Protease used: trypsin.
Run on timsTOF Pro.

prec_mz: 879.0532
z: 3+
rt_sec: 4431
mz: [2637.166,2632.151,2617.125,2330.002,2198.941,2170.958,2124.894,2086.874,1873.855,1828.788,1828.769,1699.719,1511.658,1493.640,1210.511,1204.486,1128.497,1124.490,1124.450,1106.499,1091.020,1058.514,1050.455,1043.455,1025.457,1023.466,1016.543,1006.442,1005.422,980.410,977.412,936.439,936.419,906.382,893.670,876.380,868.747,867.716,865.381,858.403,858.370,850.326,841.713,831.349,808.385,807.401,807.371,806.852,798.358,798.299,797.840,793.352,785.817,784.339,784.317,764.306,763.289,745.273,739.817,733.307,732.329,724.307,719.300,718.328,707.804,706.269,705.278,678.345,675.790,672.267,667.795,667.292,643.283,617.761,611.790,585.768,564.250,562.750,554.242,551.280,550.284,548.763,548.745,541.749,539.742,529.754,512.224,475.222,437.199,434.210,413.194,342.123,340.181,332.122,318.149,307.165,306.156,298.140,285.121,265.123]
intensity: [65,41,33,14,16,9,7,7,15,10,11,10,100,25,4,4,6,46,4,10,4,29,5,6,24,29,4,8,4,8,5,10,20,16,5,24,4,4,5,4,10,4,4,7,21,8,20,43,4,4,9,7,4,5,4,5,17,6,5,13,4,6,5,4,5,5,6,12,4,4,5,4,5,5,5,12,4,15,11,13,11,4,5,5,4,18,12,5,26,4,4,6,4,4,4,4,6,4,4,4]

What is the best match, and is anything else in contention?
ETKC[Carbamidomethyl]EDIFTPEDFSEEQLMMR (confidence 99%)

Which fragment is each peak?
306.16  y2 +MR
437.20  y3 +M
550.28  y4 +L
678.35  y5 +Q
807.37  y6 +E
936.42  y7 +E
585.77  y9²⁺ +FS
643.28  y10²⁺ +D
707.80  y11²⁺ +E
1511.66  y12 +P
763.29  b6
876.38  b7 +I
1023.47  b8 +F
512.22  b8²⁺
1124.49  b9 +T
562.75  b9²⁺
675.79  b11²⁺ +PE
733.31  b12²⁺ +D
806.85  b13²⁺ +F
1699.72  b14 +S
1828.77  b15 +E
2198.94  b18 +EQL
2330.00  b19 +M
1006.44  y8-NH3
1493.64  y12-H2O
1050.46  y17-NH3²⁺
745.27  b6-H2O
858.37  b7-H2O
1005.42  b8-H2O
1106.50  b9-H2O
554.24  b9-NH3²⁺
667.29  b11-NH3²⁺
724.31  b12-H2O²⁺
797.84  b13-H2O²⁺
906.38  b15-NH3²⁺
2170.96  a18
475.22  int(FTPE)
667.80  b11-NH3²⁺ 13C

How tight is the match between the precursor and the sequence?
theoretical_mz=879.0502; error=+3.4 ppm.

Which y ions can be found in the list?
y2, y3, y4, y5, y6, y7, y9, y10, y11 and y12.

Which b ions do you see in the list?
b6, b7, b8, b9, b11, b12, b13, b14, b15, b18 and b19.

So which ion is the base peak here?
The signal at m/z 1511.658 is annotated y12: the last 12 residues (PEDFSEEQLMMR), charge 1+.